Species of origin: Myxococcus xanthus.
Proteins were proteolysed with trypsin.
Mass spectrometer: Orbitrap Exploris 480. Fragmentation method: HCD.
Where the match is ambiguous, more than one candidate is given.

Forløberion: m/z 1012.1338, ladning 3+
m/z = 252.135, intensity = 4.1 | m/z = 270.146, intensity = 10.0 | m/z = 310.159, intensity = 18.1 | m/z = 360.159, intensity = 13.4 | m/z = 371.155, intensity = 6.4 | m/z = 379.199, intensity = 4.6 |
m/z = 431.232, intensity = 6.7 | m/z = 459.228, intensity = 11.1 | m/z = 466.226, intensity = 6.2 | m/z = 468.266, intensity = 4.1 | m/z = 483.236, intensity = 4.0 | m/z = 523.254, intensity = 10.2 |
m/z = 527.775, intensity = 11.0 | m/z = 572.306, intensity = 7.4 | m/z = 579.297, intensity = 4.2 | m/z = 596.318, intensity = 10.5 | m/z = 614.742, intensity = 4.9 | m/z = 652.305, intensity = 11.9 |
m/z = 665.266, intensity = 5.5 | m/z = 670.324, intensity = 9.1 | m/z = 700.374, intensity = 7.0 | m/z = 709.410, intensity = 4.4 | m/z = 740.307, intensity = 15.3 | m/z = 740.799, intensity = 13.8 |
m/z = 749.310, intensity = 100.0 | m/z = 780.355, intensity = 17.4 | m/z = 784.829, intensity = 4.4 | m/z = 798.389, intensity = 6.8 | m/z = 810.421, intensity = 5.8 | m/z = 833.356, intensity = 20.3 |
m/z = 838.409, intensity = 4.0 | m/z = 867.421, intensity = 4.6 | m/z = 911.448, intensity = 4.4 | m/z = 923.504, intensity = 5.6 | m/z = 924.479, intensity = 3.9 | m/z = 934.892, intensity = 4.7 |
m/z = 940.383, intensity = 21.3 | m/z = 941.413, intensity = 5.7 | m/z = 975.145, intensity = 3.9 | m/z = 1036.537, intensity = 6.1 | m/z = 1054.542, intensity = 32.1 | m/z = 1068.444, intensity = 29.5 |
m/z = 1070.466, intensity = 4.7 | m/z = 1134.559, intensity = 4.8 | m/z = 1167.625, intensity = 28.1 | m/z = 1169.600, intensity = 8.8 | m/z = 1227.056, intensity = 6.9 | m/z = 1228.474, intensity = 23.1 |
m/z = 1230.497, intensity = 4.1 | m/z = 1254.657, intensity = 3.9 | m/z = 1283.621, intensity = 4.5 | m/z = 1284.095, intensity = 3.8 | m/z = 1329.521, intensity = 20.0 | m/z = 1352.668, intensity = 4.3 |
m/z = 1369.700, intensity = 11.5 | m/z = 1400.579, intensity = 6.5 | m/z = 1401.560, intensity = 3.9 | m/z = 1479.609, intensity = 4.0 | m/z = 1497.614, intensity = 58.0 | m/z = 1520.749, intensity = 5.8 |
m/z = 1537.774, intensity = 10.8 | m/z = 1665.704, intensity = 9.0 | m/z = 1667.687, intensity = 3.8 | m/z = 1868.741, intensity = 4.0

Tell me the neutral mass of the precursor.
3033.380 Da, where the mass equals 3 times (m/z − 1.00728).

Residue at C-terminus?
It is lysine (K).

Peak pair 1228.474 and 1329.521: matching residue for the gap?
The interval measures 101.047 and matches threonine (T), residue mass 101.048.

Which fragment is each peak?
y3: 379.199
y5: 523.254
y8: 780.355
y9: 940.383
y11: 1068.444
y12: 1228.474
y12++: 614.742
y13: 1329.521
y13++: 665.266
y15: 1497.614
y15++: 749.310
y16++: 784.829
y17: 1665.704
y17++: 833.356
b3: 360.159
b4: 459.228
b5: 572.306
b6: 700.374
b7: 1054.542
b7++: 527.775
b8: 1167.625
b9: 1254.657
b12: 1537.774
y15-H2O: 1479.609
y15-H2O++: 740.307
y15-NH3++: 740.799
b7-H2O: 1036.537
b10-NH3: 1352.668
b12-NH3: 1520.749
a4: 431.232
internal PAT-H2O: 252.135
internal PAT: 270.146
internal SDPA: 371.155
internal K[Biotin]I: 468.266
internal QK[Biotin]: 483.236
internal LQK[Biotin]: 596.318
internal K[Biotin]ISD: 670.324
internal LQK[Biotin]I: 709.410

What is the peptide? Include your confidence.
{"MIDVLQK[Biotin]ISDPAPATC[Carbamidomethyl]GAC[Carbamidomethyl]GAEGSMTK": 0.90}

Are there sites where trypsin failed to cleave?
No.